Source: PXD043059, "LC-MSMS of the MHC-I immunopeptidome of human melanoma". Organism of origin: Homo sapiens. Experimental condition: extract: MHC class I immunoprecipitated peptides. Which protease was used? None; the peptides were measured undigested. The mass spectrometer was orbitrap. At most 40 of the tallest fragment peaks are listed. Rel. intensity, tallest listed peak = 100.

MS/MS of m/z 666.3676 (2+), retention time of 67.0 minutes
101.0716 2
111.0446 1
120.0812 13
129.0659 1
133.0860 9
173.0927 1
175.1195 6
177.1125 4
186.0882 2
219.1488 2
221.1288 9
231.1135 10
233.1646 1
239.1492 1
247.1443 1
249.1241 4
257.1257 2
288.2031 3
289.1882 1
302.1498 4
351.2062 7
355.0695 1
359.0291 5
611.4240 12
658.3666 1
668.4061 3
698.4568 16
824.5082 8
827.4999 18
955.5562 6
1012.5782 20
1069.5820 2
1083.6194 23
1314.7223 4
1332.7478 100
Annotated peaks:
mz,ion
1083.62,y10
1012.58,y9
827.50,y7
698.46,y6
120.08,F immonium
611.42,y5
231.11,b2-H2O
221.13,a2
175.12,y1
955.56,y8
249.12,b2
302.15,b3-H2O
288.20,y2
186.09,int. GQ
101.07,Q immonium
257.13,int. AGQ
129.07,int. AG
173.09,int. TA
Best candidate: FTAGQESPIILR (confidence 0.99)
Mods: none | Chemical formula: C60H98N16O18 | Explained intensity: 50% | Cleavages seen: 8 of 11 | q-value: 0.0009 | From protein: E3 ubiquitin-protein ligase UBR5 (UBR5, O95071) | Taxon: Homo sapiens | Observed mass: 1330.721 Da